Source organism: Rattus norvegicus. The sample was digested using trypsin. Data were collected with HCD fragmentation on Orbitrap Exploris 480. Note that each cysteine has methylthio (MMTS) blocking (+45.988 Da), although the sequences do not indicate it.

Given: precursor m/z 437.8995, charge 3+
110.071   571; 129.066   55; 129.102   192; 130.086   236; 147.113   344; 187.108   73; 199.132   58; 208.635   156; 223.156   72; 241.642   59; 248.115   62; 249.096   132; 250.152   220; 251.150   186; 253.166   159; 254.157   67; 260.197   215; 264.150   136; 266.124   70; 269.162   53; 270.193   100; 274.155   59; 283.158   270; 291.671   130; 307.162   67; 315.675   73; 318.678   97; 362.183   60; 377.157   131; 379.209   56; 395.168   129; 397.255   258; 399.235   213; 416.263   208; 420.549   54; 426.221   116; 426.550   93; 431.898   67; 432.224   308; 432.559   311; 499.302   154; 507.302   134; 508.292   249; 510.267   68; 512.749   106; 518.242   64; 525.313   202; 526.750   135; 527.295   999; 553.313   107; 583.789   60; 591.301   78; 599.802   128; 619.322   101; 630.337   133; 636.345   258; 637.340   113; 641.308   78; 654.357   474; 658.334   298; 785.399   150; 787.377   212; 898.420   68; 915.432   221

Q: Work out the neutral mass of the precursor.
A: Applying (m/z − 1.00728) × 3 yields 1310.677 Da.

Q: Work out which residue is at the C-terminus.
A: Lysine [K].

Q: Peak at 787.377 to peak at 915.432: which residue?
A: The difference is 128.055, which corresponds to glutamine (Q), residue mass 128.059.

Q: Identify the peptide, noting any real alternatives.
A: LREQMEQHLK
Estimated confidence: 99%
Next best: none

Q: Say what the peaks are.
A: Imm-H = 110.071, y1-H2O = 129.102, y1-NH3 = 130.086, y1 = 147.113, y3^2 = 199.132, HL-CO internal = 223.156, HL internal = 251.150, b2-NH3 = 253.166, y2 = 260.197, b4^2 = 264.150, QH internal = 266.124, b2 = 270.193, y5-H2O^2 = 318.678, EQH-H2O internal = 377.157, QHL internal = 379.209, EQH internal = 395.168, y3 = 397.255, b3 = 399.235, parent-H2O^3 = 431.898, parent-NH3^3 = 432.224, parent-NH3^3 M+1 = 432.559, a4 = 499.302, y4-H2O = 507.302, y4-NH3 = 508.292, b4-NH3 = 510.267, y8-H2O^2 = 512.749, b8-NH3^2 = 518.242, y4 = 525.313, b8^2 = 526.750, b4 = 527.295, y9^2 = 599.802, a5 = 630.337, y5-H2O = 636.345, b5-NH3 = 641.308, y5 = 654.357, b5 = 658.334, y6 = 785.399, b6 = 787.377, b7 = 915.432

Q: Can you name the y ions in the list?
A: y1, y2, y3, y4, y5, y6 and y9.

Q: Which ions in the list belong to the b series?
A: b2, b3, b4, b5, b6, b7 and b8.

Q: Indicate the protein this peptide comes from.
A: Medium-chain acyl-CoA ligase ACSF2, mitochondrial (Acsf2, Q499N5), residues 605 to 614 (other genes whose proteins hold it: 1).